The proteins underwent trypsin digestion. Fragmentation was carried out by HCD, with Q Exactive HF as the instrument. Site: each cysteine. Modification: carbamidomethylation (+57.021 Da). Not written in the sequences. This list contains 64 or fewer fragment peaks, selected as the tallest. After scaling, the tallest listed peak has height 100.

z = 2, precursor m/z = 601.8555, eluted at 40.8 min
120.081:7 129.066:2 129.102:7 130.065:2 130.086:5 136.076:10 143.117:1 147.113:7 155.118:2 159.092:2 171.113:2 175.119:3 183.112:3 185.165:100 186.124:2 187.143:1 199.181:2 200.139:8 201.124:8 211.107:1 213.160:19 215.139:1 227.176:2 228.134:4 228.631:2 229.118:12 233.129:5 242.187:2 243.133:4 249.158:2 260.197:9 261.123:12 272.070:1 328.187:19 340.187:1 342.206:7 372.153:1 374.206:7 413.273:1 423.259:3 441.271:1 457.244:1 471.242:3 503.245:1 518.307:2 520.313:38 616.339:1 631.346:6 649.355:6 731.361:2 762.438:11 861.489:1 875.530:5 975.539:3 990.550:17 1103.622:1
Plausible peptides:
#1 VIDLLEPYLK (prob. 99%)
Modifications: none
Molecular formula: C58H95N11O16
Monoisotopic mass: 1201.6958 Da
Share of listed intensity explained: 83%
Neutral mass: 1201.696 Da
Marked peaks: 147.113: y1, 260.197: y2, 423.259: y3, 520.313: y4, 649.355: y5, 762.438: y6, 875.530: y7, 990.550: y8, 213.160: b2, 328.187: b3, 441.271: b4, 129.102: y1-18, 130.086: y1-17, 242.187: y2-18, 631.346: y5-18, 185.165: a2, 413.273: a4, 199.181: int. LL-28, 201.124: int. ID-28, 215.139: int. LE-28, 227.176: int. LL, 229.118: int. ID, 233.129: int. PY-28, 243.133: int. LE, 261.123: int. PY, 340.187: int. LEP, 374.206: int. PYL, 471.242: int. DLLE, 136.076: imm(Y)